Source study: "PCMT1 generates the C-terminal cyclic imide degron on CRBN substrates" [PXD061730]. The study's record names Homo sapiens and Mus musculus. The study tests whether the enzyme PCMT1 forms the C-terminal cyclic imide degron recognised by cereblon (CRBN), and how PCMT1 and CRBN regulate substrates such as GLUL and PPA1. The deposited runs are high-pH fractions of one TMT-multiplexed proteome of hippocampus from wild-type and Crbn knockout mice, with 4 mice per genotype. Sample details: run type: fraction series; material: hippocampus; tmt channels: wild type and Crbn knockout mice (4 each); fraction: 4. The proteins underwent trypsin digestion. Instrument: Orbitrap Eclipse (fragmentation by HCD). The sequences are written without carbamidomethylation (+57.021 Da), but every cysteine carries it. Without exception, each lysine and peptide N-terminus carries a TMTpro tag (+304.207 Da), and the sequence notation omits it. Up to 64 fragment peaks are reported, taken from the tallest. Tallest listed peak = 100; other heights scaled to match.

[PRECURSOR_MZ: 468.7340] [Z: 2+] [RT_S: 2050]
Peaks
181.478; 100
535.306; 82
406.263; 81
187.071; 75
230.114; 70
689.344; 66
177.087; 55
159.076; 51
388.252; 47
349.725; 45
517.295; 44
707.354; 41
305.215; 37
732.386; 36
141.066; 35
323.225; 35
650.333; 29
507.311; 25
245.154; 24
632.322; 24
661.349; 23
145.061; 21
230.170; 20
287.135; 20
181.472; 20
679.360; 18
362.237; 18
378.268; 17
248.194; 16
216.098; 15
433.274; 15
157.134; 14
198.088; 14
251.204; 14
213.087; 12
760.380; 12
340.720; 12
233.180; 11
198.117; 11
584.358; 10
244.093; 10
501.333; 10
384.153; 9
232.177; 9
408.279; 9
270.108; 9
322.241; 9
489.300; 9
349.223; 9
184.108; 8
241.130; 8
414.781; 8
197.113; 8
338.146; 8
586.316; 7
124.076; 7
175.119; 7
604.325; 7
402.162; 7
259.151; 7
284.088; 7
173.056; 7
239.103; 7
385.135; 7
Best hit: TEN(-17.03)GASA
Certainty: low, 60%
Peaks accounted for:
ion	m/z
y2-H2O	159.076
y2	177.087
int(GAS-H2O)	198.088
int(GAS)	216.098
y3-H2O	230.114
int(EN(-17.03)G)	284.088
y4-H2O	287.135
intact tag	305.215
a1	378.268
y5-H2O	384.153
y5-NH3	385.135
y5	402.162
b1	406.263
a2	507.311
b2-H2O	517.295
b2	535.306
a3	604.325
b3	632.322
a4	661.349
b4	689.344
a5	732.386
b5	760.380